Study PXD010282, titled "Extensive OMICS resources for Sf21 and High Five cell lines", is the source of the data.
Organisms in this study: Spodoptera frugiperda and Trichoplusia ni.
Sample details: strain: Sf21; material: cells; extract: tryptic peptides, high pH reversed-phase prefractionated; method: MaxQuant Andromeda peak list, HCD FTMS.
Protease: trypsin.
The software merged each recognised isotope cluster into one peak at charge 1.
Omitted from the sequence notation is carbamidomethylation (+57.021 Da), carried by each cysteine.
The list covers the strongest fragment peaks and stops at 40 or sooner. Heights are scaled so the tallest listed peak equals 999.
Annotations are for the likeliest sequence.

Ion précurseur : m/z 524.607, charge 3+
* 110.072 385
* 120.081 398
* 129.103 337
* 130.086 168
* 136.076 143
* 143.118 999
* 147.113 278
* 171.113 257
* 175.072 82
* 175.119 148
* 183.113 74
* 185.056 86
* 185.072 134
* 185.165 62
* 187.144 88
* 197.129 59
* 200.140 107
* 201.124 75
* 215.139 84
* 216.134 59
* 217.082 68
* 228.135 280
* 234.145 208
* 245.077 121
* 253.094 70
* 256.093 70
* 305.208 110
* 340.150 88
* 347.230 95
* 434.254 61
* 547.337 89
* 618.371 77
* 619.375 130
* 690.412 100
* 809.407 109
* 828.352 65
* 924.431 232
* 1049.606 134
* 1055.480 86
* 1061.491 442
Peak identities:
  143.118 a2
  1061.491 y9
  120.081 F immonium
  110.072 H immonium
  129.103 y1-H2O
  228.135 internal LN
  147.113 y1
  171.113 b2
  924.431 y8
  234.145 y2
  130.086 y1-NH3
  809.407 y7
  200.140 internal LN-CO
  347.230 y3
  201.124 internal LS
  183.113 internal LS-H2O
  253.094 internal HN[+0.9840]
  216.134 y2-H2O
Proposed sequence: AVLNIHN[+0.9840]GEFELSK (prob. 99%)
Formula: C70H110N18O23 | Explained intensity: 69% | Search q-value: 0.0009 | Measured neutral mass: 1570.799 Da | Order taken from the database: A1-V2, L3-I5, G8-E11